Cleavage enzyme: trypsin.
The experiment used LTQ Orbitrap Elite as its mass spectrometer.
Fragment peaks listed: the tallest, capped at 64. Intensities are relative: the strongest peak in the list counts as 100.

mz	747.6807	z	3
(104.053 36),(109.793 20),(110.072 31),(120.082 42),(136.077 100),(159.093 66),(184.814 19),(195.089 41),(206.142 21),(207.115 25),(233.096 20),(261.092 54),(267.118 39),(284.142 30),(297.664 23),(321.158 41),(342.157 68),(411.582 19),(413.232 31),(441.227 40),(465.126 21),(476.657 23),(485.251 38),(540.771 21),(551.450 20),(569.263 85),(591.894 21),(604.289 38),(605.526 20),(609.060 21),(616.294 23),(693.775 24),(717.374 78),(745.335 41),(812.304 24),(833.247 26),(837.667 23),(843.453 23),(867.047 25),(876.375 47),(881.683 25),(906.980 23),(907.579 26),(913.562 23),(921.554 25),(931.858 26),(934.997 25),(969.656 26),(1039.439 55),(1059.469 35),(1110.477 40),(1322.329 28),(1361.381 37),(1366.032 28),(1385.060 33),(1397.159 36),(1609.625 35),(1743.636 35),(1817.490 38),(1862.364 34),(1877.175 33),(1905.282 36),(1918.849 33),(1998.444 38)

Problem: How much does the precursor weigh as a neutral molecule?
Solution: Multiplying (m/z − 1.00728) by 3 gives a neutral mass of 2240.020 Da.

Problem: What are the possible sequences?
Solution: FHGVYLPWMAYMEMFYR
Certainty: 0.99

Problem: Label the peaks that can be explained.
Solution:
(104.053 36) immonium M,(109.793 20) unassigned,(110.072 31) immonium H,(120.082 42) immonium F,(136.077 100) immonium Y,(159.093 66) immonium W,(184.814 19) unassigned,(195.089 41) unassigned,(206.142 21) unassigned,(207.115 25) unassigned,(233.096 20) unassigned,(261.092 54) unassigned,(267.118 39) unassigned,(284.142 30) unassigned,(297.664 23) unassigned,(321.158 41) y2-NH3,(342.157 68) b3,(411.582 19) unassigned,(413.232 31) a4,(441.227 40) b4,(465.126 21) unassigned,(476.657 23) unassigned,(485.251 38) y3,(540.771 21) unassigned,(551.450 20) unassigned,(569.263 85) unassigned,(591.894 21) unassigned,(604.289 38) b5,(605.526 20) unassigned,(609.060 21) unassigned,(616.294 23) y4,(693.775 24) unassigned,(717.374 78) b6,(745.335 41) y5,(812.304 24) unassigned,(833.247 26) unassigned,(837.667 23) unassigned,(843.453 23) unassigned,(867.047 25) unassigned,(876.375 47) y6,(881.683 25) unassigned,(906.980 23) unassigned,(907.579 26) unassigned,(913.562 23) unassigned,(921.554 25) unassigned,(931.858 26) unassigned,(934.997 25) unassigned,(969.656 26) unassigned,(1039.439 55) y7,(1059.469 35) unassigned,(1110.477 40) y8,(1322.329 28) unassigned,(1361.381 37) unassigned,(1366.032 28) unassigned,(1385.060 33) unassigned,(1397.159 36) unassigned,(1609.625 35) unassigned,(1743.636 35) unassigned,(1817.490 38) unassigned,(1862.364 34) unassigned,(1877.175 33) unassigned,(1905.282 36) unassigned,(1918.849 33) unassigned,(1998.444 38) unassigned

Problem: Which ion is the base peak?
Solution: Peak m/z 136.077 -> immonium Y: the immonium ion of tyrosine.

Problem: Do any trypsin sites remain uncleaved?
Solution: Zero missed sites.